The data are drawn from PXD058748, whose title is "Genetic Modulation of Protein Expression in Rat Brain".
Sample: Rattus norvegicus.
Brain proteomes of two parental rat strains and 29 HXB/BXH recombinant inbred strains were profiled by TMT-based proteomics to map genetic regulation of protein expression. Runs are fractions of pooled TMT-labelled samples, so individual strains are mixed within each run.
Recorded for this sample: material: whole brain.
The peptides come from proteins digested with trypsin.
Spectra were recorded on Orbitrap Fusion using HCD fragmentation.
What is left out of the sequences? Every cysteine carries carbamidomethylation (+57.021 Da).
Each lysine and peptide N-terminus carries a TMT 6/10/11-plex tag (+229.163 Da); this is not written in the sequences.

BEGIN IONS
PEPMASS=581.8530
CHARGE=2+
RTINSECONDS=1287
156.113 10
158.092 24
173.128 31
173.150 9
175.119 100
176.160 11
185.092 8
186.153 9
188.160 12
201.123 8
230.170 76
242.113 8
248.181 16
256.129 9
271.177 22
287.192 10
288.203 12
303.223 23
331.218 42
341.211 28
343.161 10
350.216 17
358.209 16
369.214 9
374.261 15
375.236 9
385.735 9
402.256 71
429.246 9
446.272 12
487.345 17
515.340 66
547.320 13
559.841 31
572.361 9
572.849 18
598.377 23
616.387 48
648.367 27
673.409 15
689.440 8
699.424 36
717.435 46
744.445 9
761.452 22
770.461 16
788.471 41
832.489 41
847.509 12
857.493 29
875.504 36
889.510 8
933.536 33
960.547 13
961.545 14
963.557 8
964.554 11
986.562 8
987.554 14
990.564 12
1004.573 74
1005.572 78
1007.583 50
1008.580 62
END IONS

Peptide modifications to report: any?
The answer is no.

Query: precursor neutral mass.
1161.691 Da, where the mass equals 2 times (m/z − 1.00728).

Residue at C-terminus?
Arginine, symbol R.

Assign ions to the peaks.
y1 +R (175.12); y2 +I (288.20); y3 +S (375.24); y4 +A (446.27); y5 +T (547.32); y6 +T (648.37); y7 +I (761.45); y8 +A (832.49); b1 +T (331.22); b2 +A (402.26); b3 +I (515.34); b4 +T (616.39); b5 +T (717.44); b6 +A (788.47); b7 +S (875.50); y1-NH3 (158.09); y2-NH3 (271.18); y3-NH3 (358.21); y4-NH3 (429.25); b4-H2O (598.38); b5-H2O (699.42); b6-H2O (770.46); b7-H2O (857.49); a1 (303.22); a2 (374.26); a3 (487.35); a5 (689.44); a7 (847.51); precursor-H2O++ (572.85); SI-CO internal (173.13); SI internal (201.12); cleaved tag (230.17)

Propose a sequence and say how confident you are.
#1 TAITTASIR - 0.99

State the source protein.
Hyccin PI4KA lipid kinase complex subunit 2 (Hycc2, A0ABK0LQQ4), residues 315 to 323.

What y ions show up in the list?
y1, y2, y3, y4, y5, y6, y7 and y8.